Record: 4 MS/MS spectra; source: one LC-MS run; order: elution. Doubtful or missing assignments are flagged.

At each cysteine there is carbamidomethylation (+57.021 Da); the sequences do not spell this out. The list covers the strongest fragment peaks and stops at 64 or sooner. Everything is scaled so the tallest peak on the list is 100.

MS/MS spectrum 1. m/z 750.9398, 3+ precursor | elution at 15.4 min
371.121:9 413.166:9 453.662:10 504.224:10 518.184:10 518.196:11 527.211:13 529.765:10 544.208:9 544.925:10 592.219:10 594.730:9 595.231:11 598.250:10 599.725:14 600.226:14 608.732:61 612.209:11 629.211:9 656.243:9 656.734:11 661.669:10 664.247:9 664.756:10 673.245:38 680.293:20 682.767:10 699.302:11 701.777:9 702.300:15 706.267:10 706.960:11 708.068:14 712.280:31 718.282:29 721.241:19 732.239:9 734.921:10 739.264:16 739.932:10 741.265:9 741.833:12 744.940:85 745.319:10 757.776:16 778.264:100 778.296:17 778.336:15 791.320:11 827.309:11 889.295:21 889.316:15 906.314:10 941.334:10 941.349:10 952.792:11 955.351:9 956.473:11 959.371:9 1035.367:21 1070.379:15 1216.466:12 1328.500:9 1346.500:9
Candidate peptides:
  QVTRDY[Phospho]DEEEQGY[Phospho]DSEK: leaning
  QVTRDY[Phospho]DEEEQGYDS[Phospho]EK: doubtful
Assigned peaks for the leading candidate: 413.166 (b6-H2O(2+)) | 453.662 (y7(2+)) | 518.184 (y8(2+)) | 544.208 (b8(2+)) | 599.725 (b9-H2O(2+)) | 600.226 (b9-NH3(2+)) | 608.732 (b9(2+)) | 664.247 (b10-H2O(2+)) | 673.245 (b10(2+)) | 718.282 (precursor-H3PO4(3+)) | 721.241 (y5) | 744.940 (precursor-H2O(3+)) | 778.264 (y6) | 889.295 (y7-NH3) | 906.314 (y7) | 941.334 (b7-NH3) | 1035.367 (y8) | 1070.379 (b8-NH3) | 1216.466 (b9)

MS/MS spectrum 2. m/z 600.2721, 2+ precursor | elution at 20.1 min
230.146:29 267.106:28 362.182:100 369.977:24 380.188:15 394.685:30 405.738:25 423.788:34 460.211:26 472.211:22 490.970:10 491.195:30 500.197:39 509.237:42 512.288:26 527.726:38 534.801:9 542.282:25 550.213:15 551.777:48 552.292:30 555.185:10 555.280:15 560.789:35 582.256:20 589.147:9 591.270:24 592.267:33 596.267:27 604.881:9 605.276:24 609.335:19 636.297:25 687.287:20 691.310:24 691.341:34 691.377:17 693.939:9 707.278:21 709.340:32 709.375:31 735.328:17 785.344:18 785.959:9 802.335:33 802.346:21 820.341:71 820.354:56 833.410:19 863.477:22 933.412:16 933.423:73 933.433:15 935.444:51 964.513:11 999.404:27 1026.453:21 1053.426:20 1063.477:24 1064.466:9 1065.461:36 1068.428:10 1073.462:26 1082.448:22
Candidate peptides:
  HEIESLY[Phospho]TK: confident
Modifications: phosphorylation on Y7
Assigned peaks: 230.146 (y2-H2O) | 267.106 (b2) | 362.182 (b3-H2O) | 380.188 (b3) | 491.195 (y3) | 509.237 (b4) | 591.270 (precursor-H2O(2+)) | 596.267 (b5) | 691.310 (y5) | 691.341 (b6-H2O) | 709.340 (b6) | 802.335 (y6-H2O) | 820.354 (y6) | 933.433 (y7) | 1053.426 (b8)

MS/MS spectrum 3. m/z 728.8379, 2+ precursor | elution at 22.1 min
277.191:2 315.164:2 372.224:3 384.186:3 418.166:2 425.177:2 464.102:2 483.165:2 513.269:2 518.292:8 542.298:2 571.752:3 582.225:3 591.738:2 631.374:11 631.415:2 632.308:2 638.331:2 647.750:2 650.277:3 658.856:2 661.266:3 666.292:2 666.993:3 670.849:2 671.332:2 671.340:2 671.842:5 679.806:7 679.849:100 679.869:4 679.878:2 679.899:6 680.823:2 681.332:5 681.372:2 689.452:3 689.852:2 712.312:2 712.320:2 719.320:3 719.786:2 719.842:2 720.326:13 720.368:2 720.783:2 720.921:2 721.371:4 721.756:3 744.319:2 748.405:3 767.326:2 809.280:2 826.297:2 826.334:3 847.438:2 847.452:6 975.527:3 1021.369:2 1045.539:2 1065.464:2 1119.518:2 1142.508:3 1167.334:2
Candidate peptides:
  KGES[Phospho]QTDIEITR: fairly confident
Modifications: phosphorylation on S4
Assigned peaks: 315.164 (b3) | 372.224 (y3-NH3) | 384.186 (b4-H3PO4) | 518.292 (y4) | 571.752 (y9(2+)) | 631.374 (y5) | 679.849 (precursor-H3PO4(2+)) | 719.842 (precursor-H2O(2+)) | 720.326 (precursor-NH3(2+)) | 809.280 (b7-NH3) | 826.297 (b7) | 847.452 (y7) | 1142.508 (y9)

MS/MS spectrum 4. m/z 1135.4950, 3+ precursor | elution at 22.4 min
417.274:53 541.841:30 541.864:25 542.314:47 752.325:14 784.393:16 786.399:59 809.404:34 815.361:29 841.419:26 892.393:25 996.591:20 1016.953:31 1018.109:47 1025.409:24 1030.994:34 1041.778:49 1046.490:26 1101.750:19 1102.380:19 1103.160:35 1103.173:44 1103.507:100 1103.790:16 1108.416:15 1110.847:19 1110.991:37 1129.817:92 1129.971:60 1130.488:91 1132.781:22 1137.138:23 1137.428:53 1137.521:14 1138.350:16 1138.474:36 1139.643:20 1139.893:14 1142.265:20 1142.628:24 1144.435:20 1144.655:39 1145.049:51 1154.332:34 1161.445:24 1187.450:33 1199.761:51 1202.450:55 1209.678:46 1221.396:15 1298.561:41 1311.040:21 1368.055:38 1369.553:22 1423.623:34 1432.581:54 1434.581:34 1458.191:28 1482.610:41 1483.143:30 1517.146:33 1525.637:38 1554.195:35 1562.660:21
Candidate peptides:
  NAVASVQNGPGGGPSSSSIGSASKSDES[Phospho]STEETDK: doubtful
  NAVASVQNGPGGGPSSSSIGSASKS[Phospho]DESSTEETDK: doubtful
  NAVASVQNGPGGGPSSSSIGSAS[Phospho]KSDESSTEETDK: doubtful
  NAVASVQNGPGGGPSSSSIGSASKSDESS[Phospho]TEETDK: doubtful
Assigned peaks for the leading candidate: 784.393 (b8) | 841.419 (b9) | 1129.817 (precursor-NH3(3+)) | 1298.561 (b28(2+)) | 1311.040 (y27(2+)) | 1368.055 (y28(2+))

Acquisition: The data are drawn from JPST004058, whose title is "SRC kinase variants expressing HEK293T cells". The sample comes from Homo sapiens. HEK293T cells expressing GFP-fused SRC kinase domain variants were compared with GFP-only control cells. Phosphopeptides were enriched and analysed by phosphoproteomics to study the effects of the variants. Recorded for this sample: strain: HEK293T; material: cell lysate; extract: TiO2 phosphopeptide enrichment. Proteolysis: trypsin.